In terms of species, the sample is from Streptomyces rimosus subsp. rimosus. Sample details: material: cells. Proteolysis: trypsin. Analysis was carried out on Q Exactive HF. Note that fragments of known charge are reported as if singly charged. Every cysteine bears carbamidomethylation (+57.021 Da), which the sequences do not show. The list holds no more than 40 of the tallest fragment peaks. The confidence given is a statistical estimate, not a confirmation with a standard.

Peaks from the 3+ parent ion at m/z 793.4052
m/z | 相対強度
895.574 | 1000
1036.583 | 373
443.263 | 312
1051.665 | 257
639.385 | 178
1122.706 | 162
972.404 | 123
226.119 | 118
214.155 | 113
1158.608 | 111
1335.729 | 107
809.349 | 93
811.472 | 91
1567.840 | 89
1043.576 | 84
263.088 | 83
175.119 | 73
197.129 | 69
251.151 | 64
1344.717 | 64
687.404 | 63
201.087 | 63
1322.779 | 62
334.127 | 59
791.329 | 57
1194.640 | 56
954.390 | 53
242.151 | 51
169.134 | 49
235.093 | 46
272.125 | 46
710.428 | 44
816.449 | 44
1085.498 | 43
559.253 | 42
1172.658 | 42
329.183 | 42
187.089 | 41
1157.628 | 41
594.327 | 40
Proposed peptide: QAFAEFDYLVSAPQTAPVPQAK
Confidence: 90%
Bonds covered: 7 of 21
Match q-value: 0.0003
Measured neutral mass: 2377.194 Da
Residues the ladder does not order: Q1-D7, Y8-L9, V10-A12, P13-Q14, P17-V18, P19-K22
Marked peaks: y4 (443.263) | y6 (639.385) | y7 (710.428) | y8 (811.472) | y10 (1036.583) | b7 (809.349) | b9 (1085.498) | y3-NH3 (329.183) | internal PQTAPV (594.327)